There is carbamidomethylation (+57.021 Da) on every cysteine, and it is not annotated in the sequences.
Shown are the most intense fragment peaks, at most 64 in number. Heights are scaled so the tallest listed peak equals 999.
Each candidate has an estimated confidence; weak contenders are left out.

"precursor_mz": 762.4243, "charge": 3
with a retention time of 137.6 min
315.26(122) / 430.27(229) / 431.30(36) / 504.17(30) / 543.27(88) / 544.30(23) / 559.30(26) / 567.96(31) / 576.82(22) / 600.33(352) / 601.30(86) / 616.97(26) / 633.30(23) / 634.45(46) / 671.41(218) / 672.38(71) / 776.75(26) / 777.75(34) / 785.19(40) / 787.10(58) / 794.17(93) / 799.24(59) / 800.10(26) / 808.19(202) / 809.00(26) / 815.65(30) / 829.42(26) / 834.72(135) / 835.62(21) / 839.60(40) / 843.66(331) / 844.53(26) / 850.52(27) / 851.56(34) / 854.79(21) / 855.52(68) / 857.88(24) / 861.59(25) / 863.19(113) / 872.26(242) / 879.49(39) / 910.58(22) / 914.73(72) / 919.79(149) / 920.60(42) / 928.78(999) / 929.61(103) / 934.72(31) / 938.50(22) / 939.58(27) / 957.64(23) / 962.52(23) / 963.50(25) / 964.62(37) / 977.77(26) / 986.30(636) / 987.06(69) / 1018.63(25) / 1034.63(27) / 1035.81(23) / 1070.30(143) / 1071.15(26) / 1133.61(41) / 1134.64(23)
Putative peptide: VRDNILQVTLDYLAAGIDPAK
Estimated probability: 0.99
Backbone bonds with an ion: 12 of 20; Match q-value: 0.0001; Organism: Bdellovibrio bacteriovorus; Measured neutral mass: 2284.251 Da
Fragment assignments:
315.26 y3
430.27 y4
431.30 y4 13C
543.27 y5
544.30 y5 13C
600.33 y6
601.30 y6 13C
634.45 b11++
671.41 y7
672.38 y7 13C
808.19 b14++
834.72 b15-H2O++
839.60 b7
843.66 b15++
855.52 y9
863.19 b16-H2O++
872.26 b16++
919.79 b17-H2O++
928.78 b17++
938.50 b8
986.30 b18++
1018.63 y10
1034.63 b19++
1070.30 b20++
1133.61 y11
1134.64 y11 13C

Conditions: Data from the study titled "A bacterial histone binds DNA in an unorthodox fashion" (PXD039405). Sample details: organism: Bdellovibrio bacteriovorus; material: cells; extract: sucrose gradient top fraction (soluble cytosolic proteins); method: LTQ Orbitrap Velos, CID, 120 min stepped gradient. Proteolysis was carried out with trypsin. Fragmentation = CID. The fragment scans are low resolution (about ±0.5 m/z).